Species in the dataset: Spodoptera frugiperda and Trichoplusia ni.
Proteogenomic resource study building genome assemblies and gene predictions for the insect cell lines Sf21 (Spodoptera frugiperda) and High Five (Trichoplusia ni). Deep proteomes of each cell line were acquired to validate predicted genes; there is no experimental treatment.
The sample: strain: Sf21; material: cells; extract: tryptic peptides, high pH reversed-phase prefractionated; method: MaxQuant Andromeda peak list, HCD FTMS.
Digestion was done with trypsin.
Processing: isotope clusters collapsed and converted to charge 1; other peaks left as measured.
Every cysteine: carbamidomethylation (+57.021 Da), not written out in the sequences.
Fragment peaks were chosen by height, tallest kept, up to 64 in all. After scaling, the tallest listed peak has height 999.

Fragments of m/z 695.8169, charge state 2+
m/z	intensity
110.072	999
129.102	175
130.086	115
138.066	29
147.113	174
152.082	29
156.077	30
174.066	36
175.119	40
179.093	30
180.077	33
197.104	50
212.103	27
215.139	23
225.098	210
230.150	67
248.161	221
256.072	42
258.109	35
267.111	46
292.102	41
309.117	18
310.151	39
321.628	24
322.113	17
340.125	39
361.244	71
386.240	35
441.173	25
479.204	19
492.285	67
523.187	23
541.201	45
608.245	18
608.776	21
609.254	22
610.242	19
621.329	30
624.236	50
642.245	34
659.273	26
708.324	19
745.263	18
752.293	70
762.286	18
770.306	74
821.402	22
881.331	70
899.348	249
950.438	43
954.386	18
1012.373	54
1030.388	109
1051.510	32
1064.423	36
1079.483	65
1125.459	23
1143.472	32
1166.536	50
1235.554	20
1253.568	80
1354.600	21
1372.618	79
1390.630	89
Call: HSDSNTQEMLTK
ID confidence: 0.99
Mods: none; Molecular formula: C55H91N17O23S; Cleavages seen: 10 of 11; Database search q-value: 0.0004; Neutral mass: 1389.619 Da; Residues whose order the peaks leave open: S4-N5
Ions assigned: 110.072 is immonium H, 129.102 is y1-18, 130.086 is y1-17, 147.113 is y1, 197.104 is a2, 215.139 is int(LT), 225.098 is b2, 230.150 is y2-18, 248.161 is y2, 258.109 is int(QE), 321.628 is b6^2, 322.113 is b3-18, 340.125 is b3, 361.244 is y3, 441.173 is b8-18^2, 492.285 is y4, 523.187 is b5-18, 541.201 is b5, 621.329 is y5, 624.236 is b6-18, 642.245 is b6, 752.293 is b7-18, 770.306 is b7, 881.331 is b8-18, 899.348 is b8, 1012.373 is b9-18, 1030.388 is b9, 1051.510 is y9, 1125.459 is b10-18, 1143.472 is b10, 1166.536 is y10, 1235.554 is y11-18, 1253.568 is y11, 1390.630 is precursor